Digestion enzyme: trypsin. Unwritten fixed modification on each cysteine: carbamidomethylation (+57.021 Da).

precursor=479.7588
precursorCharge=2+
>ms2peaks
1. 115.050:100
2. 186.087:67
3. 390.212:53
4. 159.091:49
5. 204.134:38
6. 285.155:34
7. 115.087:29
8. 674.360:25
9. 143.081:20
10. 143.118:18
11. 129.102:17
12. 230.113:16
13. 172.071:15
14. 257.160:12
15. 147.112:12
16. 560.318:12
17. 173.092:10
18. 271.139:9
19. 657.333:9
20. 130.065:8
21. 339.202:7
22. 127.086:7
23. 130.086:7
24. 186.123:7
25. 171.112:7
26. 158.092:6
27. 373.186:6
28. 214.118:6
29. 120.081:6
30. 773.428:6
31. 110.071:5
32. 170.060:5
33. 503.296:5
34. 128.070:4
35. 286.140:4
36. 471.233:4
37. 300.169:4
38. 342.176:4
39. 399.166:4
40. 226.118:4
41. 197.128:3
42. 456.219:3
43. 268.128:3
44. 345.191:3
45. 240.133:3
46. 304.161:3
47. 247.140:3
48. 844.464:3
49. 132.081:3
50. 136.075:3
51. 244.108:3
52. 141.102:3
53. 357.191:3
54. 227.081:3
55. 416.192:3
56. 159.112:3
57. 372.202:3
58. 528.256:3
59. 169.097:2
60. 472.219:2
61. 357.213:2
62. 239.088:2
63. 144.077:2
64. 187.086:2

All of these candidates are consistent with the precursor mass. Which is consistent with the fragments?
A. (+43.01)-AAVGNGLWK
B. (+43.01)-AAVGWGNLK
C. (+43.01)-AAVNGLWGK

Candidate C: (+43.01)-AAVNGLWGK. Ion matches (b and y): 10 for A, 9 for B and 12 for C.

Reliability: fairly confident, 90%
Assignments: 115.05: b1, 186.09: b2, 390.21: y3, 159.09: imm W, 204.13: y2, 285.16: b3, 674.36: y6, 143.12: internal AV-CO, 129.10: y1-H2O, 172.07: internal NG, 257.16: a3, 147.11: y1, 560.32: y5, 271.14: internal VNG, 657.33: y6-NH3, 130.09: y1-NH3, 186.12: y2-H2O, 171.11: internal AV, 158.09: a2, 373.19: y3-NH3, 214.12: internal VN, 773.43: y7, 503.30: y4, 471.23: internal NGLW, 300.17: internal LW, 342.18: internal AVNG, 456.22: b5, 844.46: y8, 244.11: internal WG, 357.19: internal GLW, 372.20: y3-H2O, 144.08: internal NG-CO